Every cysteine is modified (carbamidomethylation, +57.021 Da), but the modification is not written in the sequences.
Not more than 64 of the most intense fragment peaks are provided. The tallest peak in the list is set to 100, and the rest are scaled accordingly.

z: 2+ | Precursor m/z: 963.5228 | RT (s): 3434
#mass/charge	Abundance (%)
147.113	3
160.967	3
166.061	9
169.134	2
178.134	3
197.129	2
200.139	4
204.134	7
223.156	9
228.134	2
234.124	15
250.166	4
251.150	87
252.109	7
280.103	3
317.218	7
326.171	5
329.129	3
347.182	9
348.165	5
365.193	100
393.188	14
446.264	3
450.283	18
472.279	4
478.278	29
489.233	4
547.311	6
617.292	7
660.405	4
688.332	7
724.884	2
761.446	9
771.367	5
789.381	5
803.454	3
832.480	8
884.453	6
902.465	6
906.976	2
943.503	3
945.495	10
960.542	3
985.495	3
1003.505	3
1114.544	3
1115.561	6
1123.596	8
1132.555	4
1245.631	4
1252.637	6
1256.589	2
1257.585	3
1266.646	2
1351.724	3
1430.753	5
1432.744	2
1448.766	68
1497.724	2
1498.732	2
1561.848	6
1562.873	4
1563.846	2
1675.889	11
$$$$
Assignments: 147.113: y(1) +K | 204.134: y(2) +G | 317.218: y(3) +L | 446.264: y(4) +E | 547.311: y(5) +T | 660.405: y(6) +L | 761.446: y(7) +T | 832.480: y(8) +A | 960.542: y(9) +Q | 1123.596: y(10) +Y | 1252.637: y(11) +E | 1351.724: y(12) +V | 1448.766: y(13) +P | 724.884: y(13)++ | 1561.848: y(14) +I | 1675.889: y(15) +N | 906.976: y(16)++ +H | 251.150: b(2) +LH | 365.193: b(3) +N | 478.278: b(4) +I | 803.454: b(7) +PVE | 1266.646: b(11) | 943.503: y(9)-NH3 | 1430.753: y(13)-H2O | 347.182: b(3)-H2O | 348.165: b(3)-NH3 | 223.156: a(2) | 450.283: a(4) | 169.134: internal-PV-CO | 197.129: internal-PV | 200.139: internal-NI-CO | 228.134: internal-NI | 252.109: internal-HN | 326.171: internal-PVE | 489.233: internal-PVEY | 617.292: internal-PVEYQ | 688.332: internal-PVEYQA
Call: LHNIPVEYQATLTELGK
Probability: 0.99
Lower-ranked matches: none close
Mods: none
Chemical formula: C87H140N22O27
Precursor neutral mass: 1925.031 Da

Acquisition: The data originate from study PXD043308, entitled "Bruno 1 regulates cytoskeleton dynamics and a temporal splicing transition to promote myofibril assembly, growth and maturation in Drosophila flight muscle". Taxonomy: Drosophila melanogaster. The study examines how the CELF family RNA-binding protein Bruno 1 (Bru1) controls myofibril assembly, growth and maturation and a developmental splicing transition in Drosophila indirect flight muscle. Whole-proteome label-free mass spectrometry compared control (w1118) and bru1 mutant (bru1M2) flight muscle at 72 h after puparium formation and in 1-day adults, with 4 biological replicates per genotype, alongside mRNA-Seq. The sample: material: flight muscle. Proteins were cut into peptides with trypsin. Run on Q Exactive HF, fragmented with HCD.